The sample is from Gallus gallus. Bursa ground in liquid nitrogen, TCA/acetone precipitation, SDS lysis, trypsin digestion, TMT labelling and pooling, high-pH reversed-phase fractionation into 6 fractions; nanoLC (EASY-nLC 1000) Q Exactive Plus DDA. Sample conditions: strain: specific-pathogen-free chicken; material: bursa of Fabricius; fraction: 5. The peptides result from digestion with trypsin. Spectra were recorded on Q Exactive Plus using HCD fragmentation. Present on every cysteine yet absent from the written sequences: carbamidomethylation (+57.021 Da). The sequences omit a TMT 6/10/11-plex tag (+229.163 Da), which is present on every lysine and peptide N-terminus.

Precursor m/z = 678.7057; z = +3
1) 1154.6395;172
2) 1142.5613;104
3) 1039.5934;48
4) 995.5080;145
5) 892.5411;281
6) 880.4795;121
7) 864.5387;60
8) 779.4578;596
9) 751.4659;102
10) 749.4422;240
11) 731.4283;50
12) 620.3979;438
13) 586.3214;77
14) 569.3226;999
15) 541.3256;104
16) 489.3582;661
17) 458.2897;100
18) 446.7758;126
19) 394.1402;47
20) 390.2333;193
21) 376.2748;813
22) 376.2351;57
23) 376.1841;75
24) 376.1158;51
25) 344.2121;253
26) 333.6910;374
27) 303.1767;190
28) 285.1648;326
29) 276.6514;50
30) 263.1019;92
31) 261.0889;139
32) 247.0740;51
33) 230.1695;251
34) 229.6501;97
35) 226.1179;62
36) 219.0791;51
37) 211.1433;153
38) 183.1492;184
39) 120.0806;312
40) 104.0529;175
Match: NPQPLIFDMEMLK, 0.90
Modifications: only the fixed ones
Chemical formula: C87[13C]8H154N18[15N]2O24S2
Error: -7.0 ppm
Share of listed intensity explained: 80%
Source protein: AH receptor-interacting protein (AIP, Q7T048)
Protein positions: 141-153
Organism: Gallus gallus
Neutral mass: 2033.095 Da
Stretches of unproven order: P2-Q3, P4-L5
Fragment assignments: imm(M) 104.0529, imm(F) 120.0806, PL-CO internal 183.1492, PL internal 211.1433, DM-CO internal 219.0791, PQ internal 226.1179, intact tag 230.1695, DM internal 247.0740, ME internal 261.0889, FD internal 263.1019, b1 344.2121, DME internal 376.1158, IFD internal 376.1841, y1 376.2748, FDM internal 394.1402, y2 489.3582, a3 541.3256, b3 569.3226, PLIFD internal 586.3214, y3 620.3979, y4-H2O 731.4283, y4 749.4422, a5 751.4659, b5 779.4578, y5 880.4795, b6 892.5411, y6 995.5080, b8 1154.6395